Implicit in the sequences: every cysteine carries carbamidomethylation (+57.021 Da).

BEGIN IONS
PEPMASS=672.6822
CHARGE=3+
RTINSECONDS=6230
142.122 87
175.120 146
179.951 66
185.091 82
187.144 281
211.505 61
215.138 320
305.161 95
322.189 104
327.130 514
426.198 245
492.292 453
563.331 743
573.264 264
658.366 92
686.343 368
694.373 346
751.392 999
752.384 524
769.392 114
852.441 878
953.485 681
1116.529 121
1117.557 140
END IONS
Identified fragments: 175.120: y1 +R; 322.189: y2 +F; 492.292: y4 +AV; 563.331: y5 +A; 694.373: y6 +M; 751.392: y7 +G; 852.441: y8 +T; 953.485: y9 +T; 215.138: b2 +LT; 305.161: y2-NH3; 769.392: b7-H2O; 187.144: a2; 327.130: PND internal; 426.198: PNDV internal; 573.264: PNDVF internal
What it could be:
- LTPNDVFLYTTGMAAVFR [0.99]
Chemical formula: C93H142N22O26S; Precursor error: +3.0 ppm; Protein match: PLP-dependent transferase (SMACR_08048, A0A8S8ZRG2); Order not fixed by the main ion series: L1-T2, P3-Y9, A15-V16

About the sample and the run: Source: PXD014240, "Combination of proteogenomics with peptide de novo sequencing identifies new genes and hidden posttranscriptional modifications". The biological material was derived from Sordaria macrospora. The sample: strain: R19027 (wild type); genotype: wild type; genome: PRJNA391581; material: mycelium; time: 7 days; medium: BMM liquid medium; method: trypsin digestion, pH 8. The proteins were cleaved with trypsin.